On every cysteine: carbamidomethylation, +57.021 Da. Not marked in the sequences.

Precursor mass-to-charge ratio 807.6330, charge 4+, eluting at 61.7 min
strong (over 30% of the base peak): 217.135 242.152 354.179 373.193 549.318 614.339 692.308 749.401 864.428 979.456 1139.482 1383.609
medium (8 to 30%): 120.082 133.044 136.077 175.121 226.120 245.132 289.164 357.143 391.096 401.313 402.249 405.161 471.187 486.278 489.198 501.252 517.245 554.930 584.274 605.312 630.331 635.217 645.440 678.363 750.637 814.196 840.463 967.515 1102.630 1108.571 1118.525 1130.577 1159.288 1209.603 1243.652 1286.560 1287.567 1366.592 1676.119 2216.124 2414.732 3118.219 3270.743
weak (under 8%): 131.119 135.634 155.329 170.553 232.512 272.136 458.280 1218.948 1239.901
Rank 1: IQMLQPQQYINSGTEIPFCDDAEFLNR [confident]
Theoretical neutral mass: 3226.5063 Da
Precursor mass error: -1.1 ppm
Matched intensity: 75%
Precursor neutral mass: 3226.503 Da
Matched peaks:
120.082 immonium F
133.044 immonium C(cam)
136.077 immonium Y
175.121 y_1
226.120 QP internal
242.152 b_2
245.132 ML internal
272.136 y_2-NH3
289.164 y_2
354.179 QPQ internal
373.193 b_3
391.096 CDD internal
402.249 y_3
405.161 PFC internal
458.280 a_4
486.278 b_4
501.252 QMLQ internal
517.245 PQQY internal
549.318 y_4
614.339 b_5
630.331 PQQYI internal
635.217 PFCDD internal
678.363 y_5
692.308 y_11^2+
749.401 y_6
864.428 y_7
967.515 b_8
979.456 y_8
1130.577 b_9
1139.482 y_9
1243.652 b_10
1286.560 y_10
1287.567 y_10 M+1
1366.592 y_11-NH3
1383.609 y_11

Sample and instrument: The proteins had been digested by trypsin. For these measurements the instrument was Orbitrap Exploris 480 and fragmentation was done by HCD.